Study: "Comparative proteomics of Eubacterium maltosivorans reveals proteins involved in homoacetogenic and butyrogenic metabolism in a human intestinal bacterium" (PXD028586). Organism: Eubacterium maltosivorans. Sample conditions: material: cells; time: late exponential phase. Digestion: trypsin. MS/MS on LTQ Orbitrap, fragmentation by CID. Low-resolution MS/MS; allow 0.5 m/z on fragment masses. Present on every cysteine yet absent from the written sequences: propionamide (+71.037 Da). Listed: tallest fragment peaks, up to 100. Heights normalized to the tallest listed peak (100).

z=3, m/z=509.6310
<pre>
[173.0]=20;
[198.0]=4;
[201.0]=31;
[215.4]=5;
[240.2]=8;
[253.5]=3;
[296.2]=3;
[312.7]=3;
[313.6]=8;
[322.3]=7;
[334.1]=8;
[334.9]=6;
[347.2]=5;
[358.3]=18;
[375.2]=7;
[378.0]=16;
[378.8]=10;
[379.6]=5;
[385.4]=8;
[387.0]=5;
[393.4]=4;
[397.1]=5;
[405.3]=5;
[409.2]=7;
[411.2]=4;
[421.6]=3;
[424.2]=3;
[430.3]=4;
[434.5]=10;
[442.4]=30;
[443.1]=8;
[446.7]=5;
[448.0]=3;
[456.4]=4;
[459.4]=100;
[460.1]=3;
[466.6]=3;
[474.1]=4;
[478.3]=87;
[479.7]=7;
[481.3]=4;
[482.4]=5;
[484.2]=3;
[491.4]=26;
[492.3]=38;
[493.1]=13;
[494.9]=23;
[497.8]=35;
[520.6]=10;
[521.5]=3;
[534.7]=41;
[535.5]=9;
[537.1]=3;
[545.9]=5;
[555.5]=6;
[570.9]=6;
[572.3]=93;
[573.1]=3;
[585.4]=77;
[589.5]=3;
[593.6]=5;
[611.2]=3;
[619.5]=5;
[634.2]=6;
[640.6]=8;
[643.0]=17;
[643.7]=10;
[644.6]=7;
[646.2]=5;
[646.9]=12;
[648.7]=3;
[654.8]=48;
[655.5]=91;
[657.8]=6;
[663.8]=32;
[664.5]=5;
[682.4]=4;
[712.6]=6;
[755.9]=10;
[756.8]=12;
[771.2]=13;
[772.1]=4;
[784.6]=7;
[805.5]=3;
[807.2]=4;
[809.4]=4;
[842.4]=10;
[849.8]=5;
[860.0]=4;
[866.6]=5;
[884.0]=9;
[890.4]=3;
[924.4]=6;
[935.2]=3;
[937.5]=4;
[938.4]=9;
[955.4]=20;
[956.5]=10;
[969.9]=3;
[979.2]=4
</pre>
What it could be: {"SLGEALSILALTPNK": 0.99}
Mods: none
Chemical formula: C68H119N17O22
Theoretical neutral mass: 1525.8716 Da
Cleavages seen: 6 of 14
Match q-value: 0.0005
Measured neutral mass: 1525.871 Da
Order not fixed by the main ion series: S1-L2, G3-E4, A5-I8, L9-A10, P13-K15
Ions assigned: 459.4 y4, 572.3 y5, 478.3 b10²⁺, 585.4 b12²⁺, 534.7 b11²⁺, 663.8 y13²⁺, 201.0 b2, 955.4 b10, 173.0 a2, 358.3 y3, 771.2 b8, 240.2 b3-H2O, 387.0 b4, 772.1 b8 M+1, 573.1 y5 M+1